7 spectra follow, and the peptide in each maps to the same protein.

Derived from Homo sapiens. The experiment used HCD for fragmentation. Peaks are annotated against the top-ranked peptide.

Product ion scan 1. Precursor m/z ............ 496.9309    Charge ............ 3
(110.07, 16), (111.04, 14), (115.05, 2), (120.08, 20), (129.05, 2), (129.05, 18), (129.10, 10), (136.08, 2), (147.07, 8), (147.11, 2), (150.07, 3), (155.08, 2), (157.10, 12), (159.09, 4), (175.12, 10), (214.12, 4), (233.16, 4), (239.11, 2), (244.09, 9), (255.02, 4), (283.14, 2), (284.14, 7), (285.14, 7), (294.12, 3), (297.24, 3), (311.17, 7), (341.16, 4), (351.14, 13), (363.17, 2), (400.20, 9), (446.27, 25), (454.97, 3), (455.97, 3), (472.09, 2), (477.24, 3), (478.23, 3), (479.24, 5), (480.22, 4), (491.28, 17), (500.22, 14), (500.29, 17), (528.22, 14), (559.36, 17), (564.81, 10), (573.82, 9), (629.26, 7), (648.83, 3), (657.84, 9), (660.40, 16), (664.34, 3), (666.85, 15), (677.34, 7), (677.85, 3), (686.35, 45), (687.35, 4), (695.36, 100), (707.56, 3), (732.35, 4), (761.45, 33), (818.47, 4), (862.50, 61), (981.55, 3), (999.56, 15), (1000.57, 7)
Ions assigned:
  110.07 imm(H)
  115.05 int GG
  120.08 imm(F)
  129.10 a(2)
  157.10 b(2)
  175.12 y(1)
  214.12 b(3)
  239.11 int HT
  244.09 int GGE
  285.14 int FH
  446.27 y(4)
  491.28 y(9)-H2O²⁺
  500.29 y(9)²⁺
  559.36 y(5)
  564.81 y(10)-H2O²⁺
  573.82 y(10)²⁺
  648.83 b(13)-H2O²⁺
  657.84 b(13)²⁺
  660.40 y(6)
  666.85 y(12)²⁺
  686.35 y(13)-H2O²⁺
  695.36 y(13)²⁺
  761.45 y(7)
  862.50 y(8)
  981.55 y(9)-H2O
  999.56 y(9)
Best match: VGGEFHTTTLGTLR (0.99)

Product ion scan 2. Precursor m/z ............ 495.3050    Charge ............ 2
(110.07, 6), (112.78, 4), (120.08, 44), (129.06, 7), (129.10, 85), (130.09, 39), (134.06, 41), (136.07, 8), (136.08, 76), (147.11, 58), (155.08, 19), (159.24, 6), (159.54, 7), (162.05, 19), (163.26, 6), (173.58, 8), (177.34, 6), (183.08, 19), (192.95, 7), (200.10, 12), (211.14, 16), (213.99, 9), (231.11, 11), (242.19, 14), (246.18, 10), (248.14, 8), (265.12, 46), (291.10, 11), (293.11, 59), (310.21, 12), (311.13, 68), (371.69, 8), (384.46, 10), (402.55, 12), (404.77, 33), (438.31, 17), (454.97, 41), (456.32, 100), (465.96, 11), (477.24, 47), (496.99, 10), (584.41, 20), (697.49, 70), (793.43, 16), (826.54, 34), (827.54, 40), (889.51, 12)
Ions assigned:
  129.10 y(1)-H2O
  130.09 y(1)-NH3
  136.08 imm(Y)
  147.11 y(1)
  211.14 int PL
  242.19 int IK
  246.18 y(2)
  265.12 a(2)
  293.11 b(2)
  310.21 int PLV
  404.77 y(7)-H2O²⁺
  438.31 y(4)-H2O
  456.32 y(4)
  584.41 y(5)
  697.49 y(6)
  826.54 y(7)
Best match: YEIKPLVK (0.99)

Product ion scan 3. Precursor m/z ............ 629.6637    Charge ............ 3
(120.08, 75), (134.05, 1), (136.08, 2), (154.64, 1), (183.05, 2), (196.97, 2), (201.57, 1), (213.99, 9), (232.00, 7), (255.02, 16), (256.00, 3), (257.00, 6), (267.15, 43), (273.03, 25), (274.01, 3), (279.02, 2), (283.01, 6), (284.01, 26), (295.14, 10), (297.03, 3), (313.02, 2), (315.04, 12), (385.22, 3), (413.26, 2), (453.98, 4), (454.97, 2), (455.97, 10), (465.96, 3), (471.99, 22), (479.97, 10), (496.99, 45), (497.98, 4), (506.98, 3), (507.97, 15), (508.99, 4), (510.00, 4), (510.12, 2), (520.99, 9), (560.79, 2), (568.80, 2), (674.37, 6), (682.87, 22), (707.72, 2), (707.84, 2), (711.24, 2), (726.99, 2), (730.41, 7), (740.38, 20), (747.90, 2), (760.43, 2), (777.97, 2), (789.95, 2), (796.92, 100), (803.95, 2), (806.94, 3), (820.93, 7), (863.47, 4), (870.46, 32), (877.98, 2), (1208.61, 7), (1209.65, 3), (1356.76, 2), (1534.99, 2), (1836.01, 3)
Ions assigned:
  120.08 imm(F)
  134.05 y(1)
  136.08 imm(Y)
  267.15 a(2)
  295.14 b(2)
  385.22 int IDR
  682.87 y(11)²⁺
  740.38 y(12)²⁺
  760.43 y(6)
  796.92 y(13)²⁺
  820.93 b(13)²⁺
  870.46 y(14)²⁺
  1208.61 y(10)
Best match: FFIDRPSTYFRPILD (0.99)

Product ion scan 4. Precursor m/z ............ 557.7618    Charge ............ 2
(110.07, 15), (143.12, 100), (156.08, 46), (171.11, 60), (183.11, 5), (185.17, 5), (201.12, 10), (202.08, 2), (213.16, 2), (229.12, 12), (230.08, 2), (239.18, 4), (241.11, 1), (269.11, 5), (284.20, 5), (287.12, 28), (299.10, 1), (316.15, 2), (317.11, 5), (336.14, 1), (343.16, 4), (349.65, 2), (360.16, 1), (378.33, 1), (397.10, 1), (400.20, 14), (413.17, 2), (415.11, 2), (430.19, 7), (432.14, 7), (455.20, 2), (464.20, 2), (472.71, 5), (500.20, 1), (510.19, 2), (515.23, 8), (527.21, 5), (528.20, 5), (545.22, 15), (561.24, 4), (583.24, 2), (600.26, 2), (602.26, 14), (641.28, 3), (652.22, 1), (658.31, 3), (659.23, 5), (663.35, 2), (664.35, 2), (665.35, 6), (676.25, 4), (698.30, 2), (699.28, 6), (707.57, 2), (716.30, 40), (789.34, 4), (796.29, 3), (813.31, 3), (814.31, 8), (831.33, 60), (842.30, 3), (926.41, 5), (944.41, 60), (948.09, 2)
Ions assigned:
  110.07 imm(H)
  143.12 a(2)
  156.08 y(1)
  171.11 b(2)
  185.17 int VL-CO
  201.12 int LD-CO
  202.08 int NS
  213.16 int VL
  229.12 int LD
  230.08 int DN
  269.11 y(2)-H2O
  284.20 b(3)
  287.12 y(2)
  299.10 int DNS-H2O
  316.15 int SDL
  317.11 int DNS
  343.16 int LDN
  349.65 y(6)-H2O²⁺
  360.16 int DLM
  400.20 y(3)
  430.19 int LDNS
  432.14 int DNSD
  464.20 y(8)-NH3²⁺
  472.71 y(8)²⁺
  515.23 y(4)
  602.26 y(5)
  698.30 b(7)-NH3
  699.28 y(6)-NH3
  716.30 y(6)
  813.31 y(7)-H2O
  814.31 y(7)-NH3
  831.33 y(7)
  926.41 y(8)-H2O
  944.41 y(8)
Best match: AVLDNSDLMH (0.99)

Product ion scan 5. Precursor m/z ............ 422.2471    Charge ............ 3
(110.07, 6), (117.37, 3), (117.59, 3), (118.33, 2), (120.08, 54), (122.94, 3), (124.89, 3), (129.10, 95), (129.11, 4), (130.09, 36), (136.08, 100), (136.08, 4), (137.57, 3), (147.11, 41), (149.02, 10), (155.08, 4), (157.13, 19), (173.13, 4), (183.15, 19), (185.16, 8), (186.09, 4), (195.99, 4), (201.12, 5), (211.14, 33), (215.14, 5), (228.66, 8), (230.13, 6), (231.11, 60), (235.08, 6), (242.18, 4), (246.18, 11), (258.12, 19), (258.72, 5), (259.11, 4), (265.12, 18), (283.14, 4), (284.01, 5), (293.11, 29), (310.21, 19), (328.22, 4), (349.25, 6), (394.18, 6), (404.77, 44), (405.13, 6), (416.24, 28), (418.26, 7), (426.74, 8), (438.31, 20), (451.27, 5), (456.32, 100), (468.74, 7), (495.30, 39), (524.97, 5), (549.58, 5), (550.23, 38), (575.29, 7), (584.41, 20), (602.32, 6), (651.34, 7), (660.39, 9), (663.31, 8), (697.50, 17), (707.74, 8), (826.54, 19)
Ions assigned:
  120.08 imm(F)
  129.10 y(1)-H2O
  130.09 y(1)-NH3
  136.08 imm(Y)
  147.11 y(1)
  183.15 int PL-CO
  211.14 int PL
  228.66 y(4)²⁺
  242.18 int IK
  246.18 y(2)
  258.12 b(2)-H2O
  259.11 b(2)-NH3
  265.12 int YE-CO
  293.11 int YE
  310.21 int PLV
  349.25 y(6)²⁺
  404.77 y(7)-H2O²⁺
  416.24 parent-H2O³⁺
  438.31 y(4)-H2O
  456.32 y(4)
  495.30 y(8)²⁺
  550.23 b(4)-H2O
  584.41 y(5)
  663.31 b(5)-H2O
  697.50 y(6)
  826.54 y(7)
Best match: QFYEIKPLVK (0.99)

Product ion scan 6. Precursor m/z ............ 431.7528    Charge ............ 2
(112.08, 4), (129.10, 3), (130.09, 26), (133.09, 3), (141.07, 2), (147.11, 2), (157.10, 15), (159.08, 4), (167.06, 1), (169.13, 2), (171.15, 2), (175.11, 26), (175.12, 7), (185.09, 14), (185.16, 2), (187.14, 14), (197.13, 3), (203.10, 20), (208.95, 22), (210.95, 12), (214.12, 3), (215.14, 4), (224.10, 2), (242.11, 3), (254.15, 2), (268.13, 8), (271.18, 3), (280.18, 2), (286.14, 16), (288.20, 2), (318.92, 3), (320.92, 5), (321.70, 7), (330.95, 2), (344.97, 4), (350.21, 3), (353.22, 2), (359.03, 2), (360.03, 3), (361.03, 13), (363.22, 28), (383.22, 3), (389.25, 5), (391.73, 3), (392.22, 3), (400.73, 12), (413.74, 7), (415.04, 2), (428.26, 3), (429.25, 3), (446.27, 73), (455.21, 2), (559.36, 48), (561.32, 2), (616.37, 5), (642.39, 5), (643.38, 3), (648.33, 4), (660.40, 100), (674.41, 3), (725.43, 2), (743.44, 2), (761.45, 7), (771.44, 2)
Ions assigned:
  141.07 int GT-H2O
  159.08 int GT
  175.11 a(2)
  175.12 y(1)
  185.09 b(2)-H2O
  187.14 int TL-CO
  197.13 int TL-H2O
  203.10 b(2)
  215.14 int TL
  271.18 y(2)-NH3
  280.18 y(5)²⁺
  286.14 b(3)-H2O
  288.20 y(2)
  321.70 y(6)-H2O²⁺
  389.25 y(3)
  428.26 y(4)-H2O
  429.25 y(4)-NH3
  446.27 y(4)
  559.36 y(5)
  642.39 y(6)-H2O
  643.38 y(6)-NH3
  660.40 y(6)
  743.44 y(7)-H2O
  761.45 y(7)
Best match: TTTLGTLR (0.99)

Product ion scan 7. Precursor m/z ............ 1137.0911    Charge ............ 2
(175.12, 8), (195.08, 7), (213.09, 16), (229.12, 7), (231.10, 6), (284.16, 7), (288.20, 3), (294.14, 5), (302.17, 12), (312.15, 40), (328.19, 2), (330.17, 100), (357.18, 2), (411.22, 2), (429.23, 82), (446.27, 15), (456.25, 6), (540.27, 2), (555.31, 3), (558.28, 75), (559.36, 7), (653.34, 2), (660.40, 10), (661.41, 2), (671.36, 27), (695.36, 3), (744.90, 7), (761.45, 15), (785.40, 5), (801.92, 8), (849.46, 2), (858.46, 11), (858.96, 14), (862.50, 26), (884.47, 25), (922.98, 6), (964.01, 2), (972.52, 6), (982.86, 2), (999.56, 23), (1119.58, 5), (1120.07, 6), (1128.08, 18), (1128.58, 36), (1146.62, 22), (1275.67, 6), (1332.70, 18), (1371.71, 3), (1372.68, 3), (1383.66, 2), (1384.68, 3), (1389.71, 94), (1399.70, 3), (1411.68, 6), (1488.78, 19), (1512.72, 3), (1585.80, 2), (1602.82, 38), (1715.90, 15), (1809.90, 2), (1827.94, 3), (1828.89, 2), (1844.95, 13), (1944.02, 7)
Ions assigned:
  175.12 y(1)
  213.09 b(2)-H2O
  229.12 int VE
  231.10 b(2)
  288.20 y(2)
  302.17 a(3)
  312.15 b(3)-H2O
  328.19 int VVE
  330.17 b(3)
  357.18 int ELN
  411.22 b(4)-H2O
  429.23 b(4)
  446.27 y(4)
  456.25 int VELN
  540.27 b(5)-H2O
  558.28 b(5)
  559.36 y(5)
  653.34 b(6)-H2O
  660.40 y(6)
  671.36 b(6)
  695.36 y(13)²⁺
  744.90 y(14)²⁺
  761.45 y(7)
  785.40 b(7)
  801.92 y(15)²⁺
  849.46 y(16)-H2O²⁺
  858.46 y(16)²⁺
  858.96 y(16)²⁺+i
  862.50 y(8)
  884.47 b(8)
  922.98 y(17)²⁺
  964.01 y(18)-NH3²⁺
  972.52 y(18)²⁺
  999.56 y(9)
  1128.08 parent-H2O²⁺
  1128.58 parent-NH3²⁺
  1146.62 y(10)
  1275.67 y(11)
  1332.70 y(12)
  1371.71 y(13)-H2O
  1372.68 y(13)-NH3
  1389.71 y(13)
  1411.68 b(13)
  1488.78 y(14)
  1512.72 b(14)
  1585.80 y(15)-NH3
  1602.82 y(15)
  1715.90 y(16)
  1809.90 b(17)-H2O
  1844.95 y(17)
  1944.02 y(18)
Best match: [Acetyl]-STVVELNVGGEFHTTTLGTLR (0.99)

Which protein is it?
BTB/POZ domain-containing protein KCTD14 (KCTD14, Q9BQ13).

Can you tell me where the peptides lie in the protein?
STVVELNVGGEFHTTTLGTLR (32-52), VGGEFHTTTLGTLR (39-52), TTTLGTLR (45-52), FFIDRPSTYFRPILD (77-91), QFYEIKPLVK (111-120), YEIKPLVK (113-120), AVLDNSDLMH (206-215).

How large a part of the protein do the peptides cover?
Coverage: 56 of 255 residues, 22%.